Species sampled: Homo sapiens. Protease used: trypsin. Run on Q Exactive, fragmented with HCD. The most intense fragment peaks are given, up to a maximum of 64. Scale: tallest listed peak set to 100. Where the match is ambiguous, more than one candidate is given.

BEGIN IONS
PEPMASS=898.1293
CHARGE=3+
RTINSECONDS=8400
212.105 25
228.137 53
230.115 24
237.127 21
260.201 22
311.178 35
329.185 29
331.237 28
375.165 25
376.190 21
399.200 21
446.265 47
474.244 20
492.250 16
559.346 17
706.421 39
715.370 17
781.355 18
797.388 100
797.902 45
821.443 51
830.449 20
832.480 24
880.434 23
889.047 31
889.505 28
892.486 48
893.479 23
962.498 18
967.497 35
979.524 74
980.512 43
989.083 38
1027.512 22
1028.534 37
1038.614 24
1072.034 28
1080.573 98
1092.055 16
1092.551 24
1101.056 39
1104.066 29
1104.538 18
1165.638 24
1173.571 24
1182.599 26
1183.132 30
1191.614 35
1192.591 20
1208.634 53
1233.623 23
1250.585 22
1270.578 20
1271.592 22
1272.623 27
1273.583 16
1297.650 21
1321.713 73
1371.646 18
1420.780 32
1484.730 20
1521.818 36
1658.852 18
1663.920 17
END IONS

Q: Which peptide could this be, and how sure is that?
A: VGATYFMTYHTVLQTSADFIDALK
ID confidence: secure

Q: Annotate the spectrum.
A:
QT-H2O internal	212.11
b3	228.14
QT internal	230.12
y2	260.20
b4-H2O	311.18
b4	329.19
y3	331.24
DFI internal	376.19
y4	446.27
b5-H2O	474.24
b5	492.25
y5	559.35
y6	706.42
b14-H2O++	797.90
y7	821.44
y8	892.49
y9-NH3	962.50
y9	979.52
y18++	1027.51
y10	1080.57
y19-H2O++	1092.06
y19-NH3++	1092.55
y19++	1101.06
y20-H2O++	1173.57
y20++	1182.60
y11-NH3	1191.61
y11	1208.63
y12	1321.71
b12	1371.65
y13	1420.78
b13	1484.73
y14	1521.82
y15	1658.85

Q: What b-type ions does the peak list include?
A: b3, b4, b5, b12 and b13.

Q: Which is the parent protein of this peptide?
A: NPC intracellular cholesterol transporter 1 (NPC1, O15118), residues 1033 to 1056.

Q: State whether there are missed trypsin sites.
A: None present.